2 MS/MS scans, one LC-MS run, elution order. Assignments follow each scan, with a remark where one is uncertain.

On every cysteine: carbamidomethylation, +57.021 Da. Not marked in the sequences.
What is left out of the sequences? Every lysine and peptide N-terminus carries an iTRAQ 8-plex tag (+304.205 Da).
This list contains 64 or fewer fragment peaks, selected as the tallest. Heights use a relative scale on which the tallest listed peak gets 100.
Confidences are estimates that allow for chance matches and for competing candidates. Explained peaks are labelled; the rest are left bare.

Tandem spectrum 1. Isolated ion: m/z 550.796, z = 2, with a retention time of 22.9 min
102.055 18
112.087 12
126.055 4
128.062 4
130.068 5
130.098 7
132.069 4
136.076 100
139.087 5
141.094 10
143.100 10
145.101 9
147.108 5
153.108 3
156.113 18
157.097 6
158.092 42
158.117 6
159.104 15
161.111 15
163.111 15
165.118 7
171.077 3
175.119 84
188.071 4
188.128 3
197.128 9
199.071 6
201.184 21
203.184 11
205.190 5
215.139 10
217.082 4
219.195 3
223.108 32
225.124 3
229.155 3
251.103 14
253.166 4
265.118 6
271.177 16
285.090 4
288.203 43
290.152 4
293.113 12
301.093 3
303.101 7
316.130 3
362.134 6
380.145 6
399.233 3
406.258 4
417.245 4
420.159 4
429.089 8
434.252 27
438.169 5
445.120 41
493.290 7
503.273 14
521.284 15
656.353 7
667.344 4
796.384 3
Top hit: no peptide assigned

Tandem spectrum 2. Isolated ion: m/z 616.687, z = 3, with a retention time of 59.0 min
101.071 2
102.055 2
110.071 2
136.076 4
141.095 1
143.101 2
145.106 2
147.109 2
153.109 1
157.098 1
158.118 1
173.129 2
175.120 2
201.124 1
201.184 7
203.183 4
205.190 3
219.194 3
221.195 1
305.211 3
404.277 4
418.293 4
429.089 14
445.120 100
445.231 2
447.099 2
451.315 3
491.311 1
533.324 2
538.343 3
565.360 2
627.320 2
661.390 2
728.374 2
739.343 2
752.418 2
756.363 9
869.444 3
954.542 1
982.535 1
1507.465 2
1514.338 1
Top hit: no confident match

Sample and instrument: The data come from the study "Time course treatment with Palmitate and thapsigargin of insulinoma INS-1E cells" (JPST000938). Source organism: Rattus rattus. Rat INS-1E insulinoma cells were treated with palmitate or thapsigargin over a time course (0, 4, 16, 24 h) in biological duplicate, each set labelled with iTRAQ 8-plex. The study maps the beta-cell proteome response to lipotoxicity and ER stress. Recorded for this sample: material: INS-1E insulinoma cells; strain: INS-1E. Enzyme used for proteolysis: trypsin. Run on LTQ Orbitrap Velos, fragmented with HCD.